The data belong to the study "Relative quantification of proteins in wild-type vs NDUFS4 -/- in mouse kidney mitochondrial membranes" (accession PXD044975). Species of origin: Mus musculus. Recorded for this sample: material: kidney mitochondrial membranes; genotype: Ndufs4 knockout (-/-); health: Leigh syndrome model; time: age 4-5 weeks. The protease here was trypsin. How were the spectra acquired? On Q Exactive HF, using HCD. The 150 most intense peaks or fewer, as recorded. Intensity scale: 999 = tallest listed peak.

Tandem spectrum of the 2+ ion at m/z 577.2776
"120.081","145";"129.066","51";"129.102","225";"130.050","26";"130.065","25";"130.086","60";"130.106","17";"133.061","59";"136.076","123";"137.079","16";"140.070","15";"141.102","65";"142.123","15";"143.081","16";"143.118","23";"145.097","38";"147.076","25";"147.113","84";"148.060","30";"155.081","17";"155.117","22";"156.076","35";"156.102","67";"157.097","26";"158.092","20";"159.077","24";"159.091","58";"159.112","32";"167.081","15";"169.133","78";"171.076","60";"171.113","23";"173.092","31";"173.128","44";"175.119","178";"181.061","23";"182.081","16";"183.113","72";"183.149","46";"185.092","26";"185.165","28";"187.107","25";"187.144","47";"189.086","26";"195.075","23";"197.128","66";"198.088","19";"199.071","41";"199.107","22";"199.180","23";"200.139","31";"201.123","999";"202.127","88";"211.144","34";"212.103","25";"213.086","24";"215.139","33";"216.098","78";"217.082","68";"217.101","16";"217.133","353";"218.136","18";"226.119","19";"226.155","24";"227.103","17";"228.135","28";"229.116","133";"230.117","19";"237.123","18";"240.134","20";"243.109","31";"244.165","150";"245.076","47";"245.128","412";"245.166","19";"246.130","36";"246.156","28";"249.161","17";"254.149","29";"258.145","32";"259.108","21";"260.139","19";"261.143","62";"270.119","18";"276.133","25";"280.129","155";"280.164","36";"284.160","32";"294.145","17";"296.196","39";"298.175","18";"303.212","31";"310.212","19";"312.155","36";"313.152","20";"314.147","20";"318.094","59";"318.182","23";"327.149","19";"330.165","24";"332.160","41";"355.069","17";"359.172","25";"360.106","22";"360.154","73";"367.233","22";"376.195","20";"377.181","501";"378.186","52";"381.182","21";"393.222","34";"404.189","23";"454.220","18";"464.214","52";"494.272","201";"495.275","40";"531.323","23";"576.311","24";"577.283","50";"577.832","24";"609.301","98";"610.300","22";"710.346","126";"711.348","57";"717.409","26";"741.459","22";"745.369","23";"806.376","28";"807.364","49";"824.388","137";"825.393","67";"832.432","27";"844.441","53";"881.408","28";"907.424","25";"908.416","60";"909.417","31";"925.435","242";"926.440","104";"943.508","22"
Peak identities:
- y1 +R, 175.119
- y2 +A, 246.156
- y3 +F, 393.222
- y4 +T, 494.272
- y5 +D, 609.301
- y6 +T, 710.346
- y7 +N, 824.388
- y8 +T, 925.435
- b2 +DI, 229.116
- b3 +T, 330.165
- y1-NH3, 158.092
- y3-NH3, 376.195
- y7-H2O, 806.376
- y7-NH3, 807.364
- y8-H2O, 907.424
- y8-NH3, 908.416
- y8-H2O(2+), 454.220
- b3-H2O, 312.155
- a2, 201.123
- Imm-F, 120.081
- a2 iso1, 202.127
- b2 iso1, 230.117
- y4 iso1, 495.275
- y5 iso1, 610.300
- y6 iso1, 711.348
- y7 iso1, 825.393
- y8-NH3 iso1, 909.417
- y8 iso1, 926.440
Candidates, best first:
1. DITNTDTFAR (prob. 99%)
Molecular formula: C48H76N14O19 | Monoisotopic mass: 1152.5411 Da | Mass error: -0.4 ppm | Bond coverage: 8 of 9 | Source protein: Ras-related protein Rab-5C (Rab5c, P35278) | Cleavage: one end was not made by the enzyme | Residues the ladder does not order: D1-I2